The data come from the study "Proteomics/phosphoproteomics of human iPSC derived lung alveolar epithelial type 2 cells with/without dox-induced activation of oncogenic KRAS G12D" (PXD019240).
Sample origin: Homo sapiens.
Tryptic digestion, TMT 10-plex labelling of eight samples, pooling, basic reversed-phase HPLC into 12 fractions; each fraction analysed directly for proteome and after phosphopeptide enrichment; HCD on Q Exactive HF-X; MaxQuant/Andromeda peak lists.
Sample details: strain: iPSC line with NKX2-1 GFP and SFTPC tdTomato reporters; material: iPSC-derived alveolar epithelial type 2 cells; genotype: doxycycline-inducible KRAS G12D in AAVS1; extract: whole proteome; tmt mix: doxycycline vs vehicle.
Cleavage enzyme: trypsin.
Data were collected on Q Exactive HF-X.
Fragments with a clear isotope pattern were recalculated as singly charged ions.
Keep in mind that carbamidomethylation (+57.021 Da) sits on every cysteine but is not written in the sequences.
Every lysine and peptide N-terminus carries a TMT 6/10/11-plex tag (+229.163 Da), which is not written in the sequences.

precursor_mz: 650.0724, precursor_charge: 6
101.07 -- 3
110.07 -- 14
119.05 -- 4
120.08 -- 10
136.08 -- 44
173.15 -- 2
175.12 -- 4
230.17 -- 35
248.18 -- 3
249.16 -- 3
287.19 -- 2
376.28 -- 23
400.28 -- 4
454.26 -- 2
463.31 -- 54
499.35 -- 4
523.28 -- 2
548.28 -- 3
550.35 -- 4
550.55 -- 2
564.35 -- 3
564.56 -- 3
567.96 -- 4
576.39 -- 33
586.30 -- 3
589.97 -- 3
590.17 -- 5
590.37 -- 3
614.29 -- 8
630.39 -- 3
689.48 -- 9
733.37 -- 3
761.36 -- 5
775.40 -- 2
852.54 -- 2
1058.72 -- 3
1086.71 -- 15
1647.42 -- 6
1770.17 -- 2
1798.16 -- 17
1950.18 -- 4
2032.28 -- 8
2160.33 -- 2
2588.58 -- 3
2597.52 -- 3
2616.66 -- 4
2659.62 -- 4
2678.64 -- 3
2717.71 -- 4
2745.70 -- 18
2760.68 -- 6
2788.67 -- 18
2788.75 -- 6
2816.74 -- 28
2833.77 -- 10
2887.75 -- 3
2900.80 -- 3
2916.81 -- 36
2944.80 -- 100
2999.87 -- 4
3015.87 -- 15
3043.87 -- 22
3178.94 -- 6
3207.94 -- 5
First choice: GLVMVKPGSIKPHQKVEAQVYILSK [0.99]
Modified residues: only the fixed ones
Calculated monoisotopic mass: 3894.3871 Da
Mass error: +0.9 ppm
Bonds covered: 17 of 24
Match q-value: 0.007
Protein match: Elongation factor Tu, mitochondrial (TUFM, P49411)
Order not shown by the fragments: V5-K6, P7-K11, P12-H13, K15-V16
Peak annotations:
- y1, 376.28
- y2, 463.31
- y3, 576.39
- y4, 689.48
- y5, 852.54
- b1, 287.19
- b2, 400.28
- b3, 499.35
- b4, 630.39
- b6, 1086.71
- b11, 1798.16
- b13, 2032.28
- b14, 2160.33
- b16, 2616.66
- b17, 2745.70
- b18, 2816.74
- b19, 2944.80
- b20, 3043.87
- a6, 1058.72
- a11, 1770.17
- a17, 2717.71
- a18, 2788.75
- a19, 2916.81
- a20, 3015.87
- immonium Q, 101.07
- immonium H, 110.07
- immonium Y, 136.08
- intact tag, 230.17